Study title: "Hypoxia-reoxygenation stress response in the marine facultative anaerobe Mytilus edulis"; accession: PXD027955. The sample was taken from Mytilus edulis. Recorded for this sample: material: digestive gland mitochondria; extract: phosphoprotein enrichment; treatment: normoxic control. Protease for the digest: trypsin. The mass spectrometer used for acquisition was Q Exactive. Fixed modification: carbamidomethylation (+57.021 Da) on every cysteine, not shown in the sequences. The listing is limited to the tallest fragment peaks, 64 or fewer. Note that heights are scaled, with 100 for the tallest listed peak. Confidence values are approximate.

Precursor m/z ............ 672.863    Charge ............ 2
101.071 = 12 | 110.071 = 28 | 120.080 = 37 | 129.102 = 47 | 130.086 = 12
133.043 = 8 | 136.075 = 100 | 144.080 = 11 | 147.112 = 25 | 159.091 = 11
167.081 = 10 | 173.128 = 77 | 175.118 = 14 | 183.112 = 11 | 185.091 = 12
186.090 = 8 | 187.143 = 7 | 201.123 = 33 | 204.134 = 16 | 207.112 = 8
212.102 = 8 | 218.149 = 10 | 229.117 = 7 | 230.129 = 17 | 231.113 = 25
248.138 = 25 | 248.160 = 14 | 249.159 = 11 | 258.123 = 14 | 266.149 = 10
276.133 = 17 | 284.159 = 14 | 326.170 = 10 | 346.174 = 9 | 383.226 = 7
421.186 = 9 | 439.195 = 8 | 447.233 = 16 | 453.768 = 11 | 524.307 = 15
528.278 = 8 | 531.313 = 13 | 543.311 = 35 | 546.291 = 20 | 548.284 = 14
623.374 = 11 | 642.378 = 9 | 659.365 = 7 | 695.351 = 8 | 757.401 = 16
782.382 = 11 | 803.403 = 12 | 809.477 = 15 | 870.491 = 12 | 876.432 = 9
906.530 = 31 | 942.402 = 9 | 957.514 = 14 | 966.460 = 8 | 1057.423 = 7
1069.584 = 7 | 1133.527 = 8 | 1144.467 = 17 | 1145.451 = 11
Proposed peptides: {"QFYPSVVYITK": "99%"}
PTMs: none
Monoisotopic mass: 1343.7125 Da
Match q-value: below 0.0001
Organism: Mytilus edulis
Neutral mass: 1343.711 Da
Peak labels:
  147.112 y1
  248.160 y2
  524.307 y4
  623.374 y5
  809.477 y7
  906.530 y8
  453.768 y8++
  1069.584 y9
  276.133 b2
  439.195 b3
  129.102 y1-H2O
  130.086 y1-NH3
  258.123 b2-H2O
  421.186 b3-H2O
  803.403 b7-H2O
  101.071 a1
  248.138 a2
  266.149 int PSV-H2O
  284.159 int PSV
  383.226 int PSVV
  546.291 int PSVVY
  120.080 Imm-F
  136.075 Imm-Y